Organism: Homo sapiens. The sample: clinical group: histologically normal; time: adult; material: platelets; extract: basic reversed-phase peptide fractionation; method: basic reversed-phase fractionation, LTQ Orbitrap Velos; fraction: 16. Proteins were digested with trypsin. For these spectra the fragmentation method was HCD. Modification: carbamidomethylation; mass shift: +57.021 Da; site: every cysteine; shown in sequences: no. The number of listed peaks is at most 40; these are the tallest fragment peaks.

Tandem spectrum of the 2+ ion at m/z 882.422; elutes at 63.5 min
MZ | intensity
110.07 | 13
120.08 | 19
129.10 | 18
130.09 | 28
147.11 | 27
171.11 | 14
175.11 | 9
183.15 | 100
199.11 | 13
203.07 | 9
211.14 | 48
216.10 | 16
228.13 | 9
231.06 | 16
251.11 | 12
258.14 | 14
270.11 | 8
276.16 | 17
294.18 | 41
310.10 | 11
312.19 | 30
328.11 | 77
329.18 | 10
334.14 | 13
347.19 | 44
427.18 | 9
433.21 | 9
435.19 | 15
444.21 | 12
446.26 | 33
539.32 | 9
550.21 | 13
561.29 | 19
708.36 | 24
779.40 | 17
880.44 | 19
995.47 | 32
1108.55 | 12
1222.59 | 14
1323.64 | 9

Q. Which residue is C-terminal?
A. Lysine [K].

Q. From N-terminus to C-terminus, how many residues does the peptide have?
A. 16 amino acid residues.

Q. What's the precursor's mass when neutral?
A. 1762.829 Da [(m/z − 1.00728) × 2].

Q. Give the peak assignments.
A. 183.15 [internal-PL-CO], 328.11 [b3], 211.14 [internal-PL], 347.19 [y3], 294.18 [internal-PLT-H2O], 446.26 [y4], 995.47 [y9], 312.19 [internal-PLT], 130.09 [y1-NH3], 147.11 [y1], 708.36 [y6], 561.29 [y5], 120.08 [F immonium], 880.44 [y8], 129.10 [y1-H2O], 779.40 [y7], 276.16 [y2], 216.10 [internal-TN], 231.06 [b2], 435.19 [internal-N[+0.9840]TAF], 258.14 [y2-H2O], 171.11 [internal-VA], 1222.59 [y11], 334.14 [internal-AFD], 444.21 [internal-TNLN[+0.9840]], 1108.55 [y10], 310.10 [b3-H2O], 329.18 [y3-H2O], 1323.64 [y12], 539.32 [internal-PLTNL], 228.13 [internal-NL], 203.07 [a2], 433.21 [internal-AFDV]

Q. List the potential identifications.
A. DDPLTNLN[+0.9840]TAFDVAEK
How sure: secure

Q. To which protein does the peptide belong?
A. Alpha-actinin-1 (ACTN1, P12814), residues 199 to 214.

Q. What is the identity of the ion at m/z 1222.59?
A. At m/z 1222.59: y11, corresponding to the last 11 residues (NLNTAFDVAEK), charge 1+.

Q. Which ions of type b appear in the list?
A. b2 and b3.

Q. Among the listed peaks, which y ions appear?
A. y1, y2, y3, y4, y5, y6, y7, y8, y9, y10, y11 and y12.